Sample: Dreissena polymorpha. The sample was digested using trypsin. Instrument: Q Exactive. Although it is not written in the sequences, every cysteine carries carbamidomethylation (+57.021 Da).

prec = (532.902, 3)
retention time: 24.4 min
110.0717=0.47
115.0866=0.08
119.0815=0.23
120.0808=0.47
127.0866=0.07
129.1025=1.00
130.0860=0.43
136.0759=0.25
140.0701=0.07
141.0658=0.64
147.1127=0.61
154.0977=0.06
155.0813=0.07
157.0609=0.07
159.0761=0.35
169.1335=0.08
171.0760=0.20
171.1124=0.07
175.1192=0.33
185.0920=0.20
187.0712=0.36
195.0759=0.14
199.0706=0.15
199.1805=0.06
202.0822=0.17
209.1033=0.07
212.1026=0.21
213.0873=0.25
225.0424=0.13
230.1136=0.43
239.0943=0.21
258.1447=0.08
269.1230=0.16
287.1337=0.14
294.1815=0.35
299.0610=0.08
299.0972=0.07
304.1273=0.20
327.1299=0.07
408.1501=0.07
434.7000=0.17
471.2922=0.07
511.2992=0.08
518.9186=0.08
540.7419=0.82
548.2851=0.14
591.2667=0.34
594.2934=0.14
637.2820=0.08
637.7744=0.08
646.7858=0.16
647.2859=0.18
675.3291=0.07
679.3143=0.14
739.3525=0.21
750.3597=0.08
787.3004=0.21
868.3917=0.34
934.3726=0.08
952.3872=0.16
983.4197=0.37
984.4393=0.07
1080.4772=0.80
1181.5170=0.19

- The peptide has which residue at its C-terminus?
  Lysine, written K.

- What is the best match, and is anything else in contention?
  ADTQTPDECREFK 99%

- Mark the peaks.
    147.1127 y1
  294.1815 y2
  739.3525 y5
  868.3917 y6
  434.7000 y6++
  983.4197 y7
  1080.4772 y8
  540.7419 y8++
  1181.5170 y9
  591.2667 y9++
  187.0712 b2
  129.1025 y1-H2O
  130.0860 y1-NH3
  646.7858 y10-NH3++
  159.0761 a2
  185.0920 internal PD-CO
  212.1026 internal TQ-H2O
  213.0873 internal PD
  230.1136 internal TQ
  787.3004 internal PDECRE
  120.0808 imm. F
  647.2859 y10-NH3++ isotope

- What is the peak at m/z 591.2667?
  At m/z 591.2667 the ion is y9++, which denotes the last 9 residues (TPDECREFK), charge 2+.